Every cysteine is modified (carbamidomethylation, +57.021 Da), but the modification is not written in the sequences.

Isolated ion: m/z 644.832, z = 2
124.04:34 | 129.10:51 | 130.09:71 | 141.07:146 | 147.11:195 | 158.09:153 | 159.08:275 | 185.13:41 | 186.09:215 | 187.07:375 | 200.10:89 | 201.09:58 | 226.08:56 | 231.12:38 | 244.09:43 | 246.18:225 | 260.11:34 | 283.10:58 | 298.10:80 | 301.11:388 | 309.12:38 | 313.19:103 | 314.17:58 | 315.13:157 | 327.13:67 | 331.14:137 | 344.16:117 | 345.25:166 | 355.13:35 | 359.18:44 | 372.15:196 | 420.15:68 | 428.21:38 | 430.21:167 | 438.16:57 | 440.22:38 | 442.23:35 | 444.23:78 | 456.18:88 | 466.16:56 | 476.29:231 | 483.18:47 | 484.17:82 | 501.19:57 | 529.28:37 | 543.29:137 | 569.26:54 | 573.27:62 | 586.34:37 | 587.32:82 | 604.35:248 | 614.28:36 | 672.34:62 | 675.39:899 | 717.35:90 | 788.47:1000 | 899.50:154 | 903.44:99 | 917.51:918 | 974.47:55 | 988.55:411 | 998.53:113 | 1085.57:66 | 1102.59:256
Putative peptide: GENAELAQMVVK
Posterior probability: 0.99
Mods: none
Molecular formula: C54H93N15O19S
Monoisotopic mass: 1287.6493 Da
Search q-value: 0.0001
Neutral mass: 1287.649 Da
Residues whose order the peaks leave open: G1-E2
Annotation:
ion	m/z
y7	788.47
y8	917.51
y6	675.39
y9	988.55
b3	301.11
b2	187.07
a2	159.08
y10	1102.59
y5	604.35
y4	476.29
y2	246.18
int NA	186.09
b4	372.15
y1	147.11
int AQMV	430.21
y3	345.25
int ENA	315.13
y8-H2O	899.50
int NA-CO	158.09
int AQM	331.14
a4	344.16
int LAQ	313.19
int AQ	200.10
b5-NH3	484.17
y5-NH3	587.32
int LAQM	444.23
y1-NH3	130.09
y10-NH3	1085.57
int AE	201.09
int AEL	314.17
b3-H2O	283.10
b5	501.19
int EN-H2O	226.08
y1-H2O	129.10
b5-H2O	483.18
int QMV	359.18
int EN	244.09
int LA	185.13
int MV	231.12
int NAEL	428.21
b6	614.28
int ELAQ	442.23
b4-NH3	355.13
int QM	260.11

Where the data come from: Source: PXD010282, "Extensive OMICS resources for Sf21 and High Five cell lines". Species listed for the study: Spodoptera frugiperda and Trichoplusia ni. The sample: strain: High Five; material: cells; extract: tryptic peptides, high pH reversed-phase prefractionated; method: MaxQuant Andromeda peak list, HCD FTMS. enzyme=trypsin. The peak lists were processed by MaxQuant, which moves fragments of known charge to their 1+ m/z.